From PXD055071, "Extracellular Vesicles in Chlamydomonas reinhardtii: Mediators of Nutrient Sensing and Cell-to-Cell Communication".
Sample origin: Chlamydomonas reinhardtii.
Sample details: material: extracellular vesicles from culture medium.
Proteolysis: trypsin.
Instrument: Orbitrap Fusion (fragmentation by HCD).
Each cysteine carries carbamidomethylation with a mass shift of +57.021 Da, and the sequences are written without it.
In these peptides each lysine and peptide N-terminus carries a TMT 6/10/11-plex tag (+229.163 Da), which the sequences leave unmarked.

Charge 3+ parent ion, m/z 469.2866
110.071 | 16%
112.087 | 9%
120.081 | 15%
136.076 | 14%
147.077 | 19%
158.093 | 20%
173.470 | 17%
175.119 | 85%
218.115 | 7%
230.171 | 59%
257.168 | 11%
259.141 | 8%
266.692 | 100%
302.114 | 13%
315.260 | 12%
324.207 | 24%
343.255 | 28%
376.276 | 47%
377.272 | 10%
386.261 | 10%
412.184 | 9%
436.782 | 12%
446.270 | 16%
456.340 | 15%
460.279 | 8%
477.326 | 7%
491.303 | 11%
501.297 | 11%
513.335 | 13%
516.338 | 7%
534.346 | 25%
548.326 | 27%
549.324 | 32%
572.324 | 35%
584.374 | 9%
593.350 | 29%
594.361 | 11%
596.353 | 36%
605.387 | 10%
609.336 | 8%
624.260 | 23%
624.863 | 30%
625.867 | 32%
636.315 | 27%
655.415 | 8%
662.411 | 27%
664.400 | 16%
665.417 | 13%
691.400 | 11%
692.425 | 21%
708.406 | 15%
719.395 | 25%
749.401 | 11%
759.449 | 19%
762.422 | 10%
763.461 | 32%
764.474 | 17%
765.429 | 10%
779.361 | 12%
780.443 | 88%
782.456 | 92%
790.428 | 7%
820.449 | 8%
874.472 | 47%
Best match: LISTDDKR, probability 99%
Molecular formula: C55[13C]8H110N14[15N]2O19; Theoretical neutral mass: 1404.8342 Da; Error: +2.7 ppm; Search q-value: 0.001; Neutral mass: 1404.838 Da; Residues the ladder does not order: S3-D5
Peak identities: {"112.087": "imm R-NH3", "158.093": "y1-NH3", "175.119": "y1", "230.171": "whole tag", "266.692": "y2(2+)", "315.260": "a1", "324.207": "y3(2+)", "343.255": "b1", "456.340": "b2", "759.449": "b5", "874.472": "b6"}